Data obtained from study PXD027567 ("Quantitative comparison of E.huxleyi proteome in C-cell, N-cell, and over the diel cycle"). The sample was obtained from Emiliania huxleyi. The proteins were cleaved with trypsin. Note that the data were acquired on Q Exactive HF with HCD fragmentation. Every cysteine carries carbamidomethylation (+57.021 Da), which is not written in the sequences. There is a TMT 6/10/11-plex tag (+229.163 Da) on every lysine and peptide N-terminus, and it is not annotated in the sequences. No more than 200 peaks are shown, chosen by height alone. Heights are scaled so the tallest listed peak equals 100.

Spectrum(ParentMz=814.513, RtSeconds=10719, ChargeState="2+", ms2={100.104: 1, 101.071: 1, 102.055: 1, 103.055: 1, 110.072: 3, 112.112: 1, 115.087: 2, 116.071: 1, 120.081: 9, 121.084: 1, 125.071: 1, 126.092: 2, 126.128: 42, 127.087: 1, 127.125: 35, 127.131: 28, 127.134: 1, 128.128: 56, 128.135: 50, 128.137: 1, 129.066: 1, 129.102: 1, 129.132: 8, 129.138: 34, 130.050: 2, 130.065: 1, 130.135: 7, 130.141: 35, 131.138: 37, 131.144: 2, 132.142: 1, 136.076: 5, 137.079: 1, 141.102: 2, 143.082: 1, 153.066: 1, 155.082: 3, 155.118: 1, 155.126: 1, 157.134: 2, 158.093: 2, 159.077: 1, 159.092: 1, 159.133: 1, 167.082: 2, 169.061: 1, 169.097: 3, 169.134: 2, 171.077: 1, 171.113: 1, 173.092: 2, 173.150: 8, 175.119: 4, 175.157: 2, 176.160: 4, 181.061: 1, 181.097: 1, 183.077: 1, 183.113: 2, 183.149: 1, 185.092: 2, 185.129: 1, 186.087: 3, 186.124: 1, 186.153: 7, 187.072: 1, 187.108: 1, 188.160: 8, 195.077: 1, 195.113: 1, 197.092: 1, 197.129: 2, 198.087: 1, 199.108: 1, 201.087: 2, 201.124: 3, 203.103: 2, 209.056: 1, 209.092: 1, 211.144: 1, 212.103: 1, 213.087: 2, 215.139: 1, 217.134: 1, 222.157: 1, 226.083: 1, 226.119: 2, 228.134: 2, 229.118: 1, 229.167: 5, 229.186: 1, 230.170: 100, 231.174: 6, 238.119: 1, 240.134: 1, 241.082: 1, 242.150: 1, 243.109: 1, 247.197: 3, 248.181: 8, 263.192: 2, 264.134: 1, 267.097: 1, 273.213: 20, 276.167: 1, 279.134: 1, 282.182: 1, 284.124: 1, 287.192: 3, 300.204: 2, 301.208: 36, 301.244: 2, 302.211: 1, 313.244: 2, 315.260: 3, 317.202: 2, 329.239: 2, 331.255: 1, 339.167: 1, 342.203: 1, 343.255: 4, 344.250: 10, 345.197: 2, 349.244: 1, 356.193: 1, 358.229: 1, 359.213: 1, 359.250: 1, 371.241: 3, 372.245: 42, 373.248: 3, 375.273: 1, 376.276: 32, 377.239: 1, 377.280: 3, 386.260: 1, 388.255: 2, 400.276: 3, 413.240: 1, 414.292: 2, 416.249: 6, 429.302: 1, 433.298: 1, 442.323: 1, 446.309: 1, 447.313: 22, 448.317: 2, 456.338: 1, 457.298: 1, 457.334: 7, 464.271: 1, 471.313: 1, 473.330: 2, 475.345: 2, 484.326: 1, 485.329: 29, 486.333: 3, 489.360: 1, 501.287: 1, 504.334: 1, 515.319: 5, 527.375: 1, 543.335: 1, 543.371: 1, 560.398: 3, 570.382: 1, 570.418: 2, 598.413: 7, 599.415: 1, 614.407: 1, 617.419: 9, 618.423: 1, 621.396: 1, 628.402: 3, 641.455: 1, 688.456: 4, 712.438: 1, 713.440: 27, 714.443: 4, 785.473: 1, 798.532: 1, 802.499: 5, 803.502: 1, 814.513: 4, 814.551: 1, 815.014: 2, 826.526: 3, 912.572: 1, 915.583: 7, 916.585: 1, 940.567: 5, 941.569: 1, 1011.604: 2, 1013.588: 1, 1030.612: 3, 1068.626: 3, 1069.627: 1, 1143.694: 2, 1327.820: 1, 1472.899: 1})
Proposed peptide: AALLDINAGIAK
Certainty: very strong, 99%
Bonds covered: 11 of 11
Organism: Emiliania huxleyi
Assignments:
376.276 → y(1)
447.313 → y(2)
560.398 → y(3)
617.419 → y(4)
688.456 → y(5)
802.499 → y(6)
915.583 → y(7)
1030.612 → y(8)
1143.694 → y(9)
1327.820 → y(11)
301.208 → b(1)
372.245 → b(2)
485.329 → b(3)
598.413 → b(4)
713.440 → b(5)
826.526 → b(6)
940.567 → b(7)
1011.604 → b(8)
1068.626 → b(9)
359.250 → y(1)-NH3
429.302 → y(2)-H2O
543.371 → y(3)-NH3
785.473 → y(6)-NH3
1013.588 → y(8)-NH3
273.213 → a(1)
344.250 → a(2)
457.334 → a(3)
570.418 → a(4)
798.532 → a(6)
912.572 → a(7)
814.513 → precursor²⁺
101.071 → internal AG-CO
129.066 → internal AG
157.134 → internal AL-CO
158.093 → internal NA-CO
171.113 → internal GI
185.129 → internal AL
186.087 → internal NA
201.124 → internal LD-CO
228.134 → internal IN
229.118 → internal LD
242.150 → internal AGI
243.109 → internal NAG
342.203 → internal LLD
356.193 → internal INAG
413.240 → internal ALLD
230.170 → whole tag
126.128 → tag reporter
127.125 → tag reporter
127.131 → tag reporter
127.134 → tag reporter
128.128 → tag reporter
128.135 → tag reporter
128.137 → tag reporter
129.132 → tag reporter
129.138 → tag reporter
130.135 → tag reporter
130.141 → tag reporter
131.138 → tag reporter
131.144 → tag reporter
132.142 → tag reporter 13C
231.174 → whole tag 13C
302.211 → b(1) 13C
373.248 → b(2) 13C
377.280 → y(1) 13C
448.317 → y(2) 13C
486.333 → b(3) 13C
599.415 → b(4) 13C
618.423 → y(4) 13C
714.443 → b(5) 13C
803.502 → y(6) 13C
815.014 → precursor²⁺ 13C
916.585 → y(7) 13C
941.569 → b(7) 13C
1069.627 → b(9) 13C